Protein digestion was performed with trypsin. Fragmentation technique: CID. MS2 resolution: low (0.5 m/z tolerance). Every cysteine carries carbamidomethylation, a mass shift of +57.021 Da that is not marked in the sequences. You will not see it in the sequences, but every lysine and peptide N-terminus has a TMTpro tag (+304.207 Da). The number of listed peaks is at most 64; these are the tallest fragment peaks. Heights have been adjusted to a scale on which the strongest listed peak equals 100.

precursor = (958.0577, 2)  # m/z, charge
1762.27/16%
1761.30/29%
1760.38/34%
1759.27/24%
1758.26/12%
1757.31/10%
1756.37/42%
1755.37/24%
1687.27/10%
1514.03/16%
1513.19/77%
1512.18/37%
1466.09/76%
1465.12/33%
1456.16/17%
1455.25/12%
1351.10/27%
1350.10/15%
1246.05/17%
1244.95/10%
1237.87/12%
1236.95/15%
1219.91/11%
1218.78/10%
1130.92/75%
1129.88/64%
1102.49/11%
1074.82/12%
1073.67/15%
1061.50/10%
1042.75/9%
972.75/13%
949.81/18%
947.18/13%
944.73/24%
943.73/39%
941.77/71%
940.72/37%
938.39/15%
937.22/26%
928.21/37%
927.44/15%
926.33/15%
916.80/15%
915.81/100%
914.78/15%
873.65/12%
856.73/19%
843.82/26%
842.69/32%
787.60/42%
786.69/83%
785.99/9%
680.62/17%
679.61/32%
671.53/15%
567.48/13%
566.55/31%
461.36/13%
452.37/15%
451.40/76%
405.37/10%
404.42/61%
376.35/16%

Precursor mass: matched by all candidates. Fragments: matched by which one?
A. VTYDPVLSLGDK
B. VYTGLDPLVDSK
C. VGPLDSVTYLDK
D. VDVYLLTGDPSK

C, peptide VGPLDSVTYLDK.

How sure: 99%
Ions assigned: 451.40 = y1, 566.55 = y2, 679.61 = y3, 842.69 = y4, 943.73 = y5, 1042.75 = y6, 1129.88 = y7, 1244.95 = y8, 1512.18 = y11, 404.42 = b1, 461.36 = b2, 671.53 = b4, 786.69 = b5, 873.65 = b6, 972.75 = b7, 1073.67 = b8, 1236.95 = b9, 1218.78 = b9-H2O, 376.35 = a1, 405.37 = b1+i, 452.37 = y1+i, 567.48 = y2+i, 680.62 = y3+i, 787.60 = b5+i, 944.73 = y5+i, 1074.82 = b8+i, 1237.87 = b9+i